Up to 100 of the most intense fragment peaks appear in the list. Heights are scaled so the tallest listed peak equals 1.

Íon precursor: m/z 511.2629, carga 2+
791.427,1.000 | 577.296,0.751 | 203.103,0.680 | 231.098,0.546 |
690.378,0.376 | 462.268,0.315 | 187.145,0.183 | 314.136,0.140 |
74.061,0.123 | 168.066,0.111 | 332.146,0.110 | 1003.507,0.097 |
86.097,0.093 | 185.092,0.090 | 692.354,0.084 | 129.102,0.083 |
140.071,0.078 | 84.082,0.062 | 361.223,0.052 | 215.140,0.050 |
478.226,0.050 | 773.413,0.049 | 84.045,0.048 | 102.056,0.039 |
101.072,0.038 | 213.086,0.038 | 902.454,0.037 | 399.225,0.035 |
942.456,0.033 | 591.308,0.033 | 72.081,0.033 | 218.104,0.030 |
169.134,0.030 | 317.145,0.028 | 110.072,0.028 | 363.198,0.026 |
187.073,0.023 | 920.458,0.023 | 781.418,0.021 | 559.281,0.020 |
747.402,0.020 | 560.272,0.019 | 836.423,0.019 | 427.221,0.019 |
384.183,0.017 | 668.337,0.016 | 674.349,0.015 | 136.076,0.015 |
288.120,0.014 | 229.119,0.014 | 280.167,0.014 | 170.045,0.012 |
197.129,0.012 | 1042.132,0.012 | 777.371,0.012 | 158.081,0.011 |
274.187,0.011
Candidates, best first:
1) TETIDTSRV - 99%
Elemental formula: C41H72N12O18
Calculated monoisotopic mass: 1020.5088 Da
Mass error: +2.4 ppm
Explained intensity: 80%
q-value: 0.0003
Protein: ADP-dependent glucokinase (ADPGK, Q9BRR6)
Taxon: Homo sapiens
Observed mass: 1020.511 Da
Residues whose order the peaks leave open: T1-E2, R8-V9
Peak identities:
  72.081 imm(V)
  74.061 a1
  84.045 imm(E-18)
  86.097 imm(L/I)
  102.056 imm(E)
  187.145 internal TI-28
  197.129 internal TI-18
  203.103 a2
  213.086 b2-18
  215.140 internal TI
  229.119 internal ID
  231.098 b2
  274.187 y2
  314.136 b3-18
  332.146 b3
  361.223 y3
  427.221 b4-18
  462.268 y4
  559.281 y5-18
  560.272 y5-17
  577.296 y5
  690.378 y6
  773.413 y7-18
  791.427 y7
  902.454 y8-18

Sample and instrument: Species sampled: Homo sapiens. Sample conditions: extract: MHC class I immunoprecipitated peptides. Was there a digestion step? No, the peptides were measured without protease treatment. The spectra were recorded on orbitrap.